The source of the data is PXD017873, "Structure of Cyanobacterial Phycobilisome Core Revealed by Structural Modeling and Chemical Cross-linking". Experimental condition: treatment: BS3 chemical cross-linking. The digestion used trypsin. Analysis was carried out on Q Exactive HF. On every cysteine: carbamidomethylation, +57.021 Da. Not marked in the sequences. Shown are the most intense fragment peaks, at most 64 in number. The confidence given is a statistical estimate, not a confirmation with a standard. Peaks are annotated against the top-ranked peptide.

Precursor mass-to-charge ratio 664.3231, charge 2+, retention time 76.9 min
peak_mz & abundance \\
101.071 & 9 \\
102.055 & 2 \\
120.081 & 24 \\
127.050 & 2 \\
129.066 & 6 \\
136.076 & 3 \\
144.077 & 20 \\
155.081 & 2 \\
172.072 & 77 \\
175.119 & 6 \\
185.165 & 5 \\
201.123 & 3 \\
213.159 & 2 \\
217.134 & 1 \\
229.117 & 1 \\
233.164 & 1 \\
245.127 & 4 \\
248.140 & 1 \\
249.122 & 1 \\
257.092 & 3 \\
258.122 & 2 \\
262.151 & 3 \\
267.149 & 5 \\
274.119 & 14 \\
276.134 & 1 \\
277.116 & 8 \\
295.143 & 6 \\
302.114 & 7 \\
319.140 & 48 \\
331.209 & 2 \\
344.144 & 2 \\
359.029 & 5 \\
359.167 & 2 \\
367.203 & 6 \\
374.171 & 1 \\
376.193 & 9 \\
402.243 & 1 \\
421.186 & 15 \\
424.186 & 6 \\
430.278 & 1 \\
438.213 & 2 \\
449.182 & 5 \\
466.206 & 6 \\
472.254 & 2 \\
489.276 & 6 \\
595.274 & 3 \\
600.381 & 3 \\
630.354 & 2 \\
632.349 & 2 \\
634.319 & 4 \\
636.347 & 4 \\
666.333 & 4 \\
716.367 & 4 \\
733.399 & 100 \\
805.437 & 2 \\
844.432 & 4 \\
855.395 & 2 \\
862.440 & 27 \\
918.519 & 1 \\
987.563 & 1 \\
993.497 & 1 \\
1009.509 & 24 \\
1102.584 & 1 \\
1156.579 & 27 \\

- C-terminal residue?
  R (arginine).

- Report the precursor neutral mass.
  (m/z − 1.00728) × 2 = 1326.632 Da.

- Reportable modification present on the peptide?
  Yes. Mods: carbamylation on the N-terminus.

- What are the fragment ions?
  y1 (175.12); y2 (262.15); y3 (376.19); y4 (489.28); y5 (636.35); y6 (733.40); y6++ (367.20); y7 (862.44); y8 (1009.51); y9 (1156.58); b1 (172.07); b2 (319.14); b3 (466.21); y2-NH3 (245.13); y3-NH3 (359.17); y4-NH3 (472.25); y6-NH3 (716.37); y7-H2O (844.43); b2-NH3 (302.11); b3-NH3 (449.18); a1 (144.08); a3 (438.21); int FE-CO (249.12); int FF-CO (267.15); int FE (277.12); int FF (295.14); int FEP (374.17); int FFE (424.19); immonium Q (101.07); immonium E (102.06); immonium F (120.08)

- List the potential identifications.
  [Carbamyl]-QFFEPFINSR
P(correct): 90%

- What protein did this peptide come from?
  Phycobiliprotein ApcE (apcE, Q55544), residues 332 to 341.

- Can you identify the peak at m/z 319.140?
  Assignment for m/z 319.140: b2, i.e. the first 2 residues (QF), charge 1+.

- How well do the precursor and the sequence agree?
  From the calculated m/z, 664.3251, an error of -3.0 ppm follows.